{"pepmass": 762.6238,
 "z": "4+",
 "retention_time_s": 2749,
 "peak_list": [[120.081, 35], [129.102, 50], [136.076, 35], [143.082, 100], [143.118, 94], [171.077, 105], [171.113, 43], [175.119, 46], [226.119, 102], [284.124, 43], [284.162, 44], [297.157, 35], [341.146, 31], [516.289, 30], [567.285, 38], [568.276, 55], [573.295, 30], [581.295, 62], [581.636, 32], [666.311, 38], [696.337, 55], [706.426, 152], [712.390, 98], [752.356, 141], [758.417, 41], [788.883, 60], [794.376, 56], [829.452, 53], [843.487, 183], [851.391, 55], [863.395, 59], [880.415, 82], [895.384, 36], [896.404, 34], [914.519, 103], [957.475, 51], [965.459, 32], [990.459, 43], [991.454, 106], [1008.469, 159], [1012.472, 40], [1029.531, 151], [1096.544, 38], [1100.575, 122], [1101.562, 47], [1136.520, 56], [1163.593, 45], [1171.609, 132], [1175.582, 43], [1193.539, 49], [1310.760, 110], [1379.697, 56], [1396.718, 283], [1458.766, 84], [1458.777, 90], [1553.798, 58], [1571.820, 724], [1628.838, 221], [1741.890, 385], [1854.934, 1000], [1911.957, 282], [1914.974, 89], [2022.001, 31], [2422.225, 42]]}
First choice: GLDGP(ox)P(ox)GPDGLQGP(ox)P(ox)GP(ox)P(ox)GTSSVAHGFLITR
How sure: 15%
Close rivals: GLDGPP(ox)GP(ox)DGLQGP(ox)P(ox)GP(ox)P(ox)GTSSVAHGFLITR 10%
Observed mass: 3046.466 Da
Assigned peaks, assuming the first: 1854.934 y_18, 1571.820 y_15, 1741.890 y_17, 1911.957 y_19, 1628.838 y_16, 843.487 y_7, 1008.469 b_11, 706.426 y_6, 171.077 GP(ox) internal, 914.519 y_8, 143.082 GP(ox)-28 internal, 143.118 a_2, 1458.766 y_14, 581.295 y_17(3+), 1553.798 y_15-18, 1136.520 b_12, 568.276 PDGLQG internal, 1193.539 b_13, 175.119 y_1, 990.459 b_11-18, 171.113 b_2, 284.124 GP(ox)P(ox) internal, 2422.225 y_24, 895.384 b_10, 120.081 imm(F), 2022.001 y_20-18, 341.146 GP(ox)P(ox)G internal

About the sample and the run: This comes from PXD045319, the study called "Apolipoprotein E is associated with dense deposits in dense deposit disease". The sample was sourced from Homo sapiens. Experimental condition: material: laser-microdissected glomeruli (FFPE kidney biopsy). The digest was prepared with trypsin.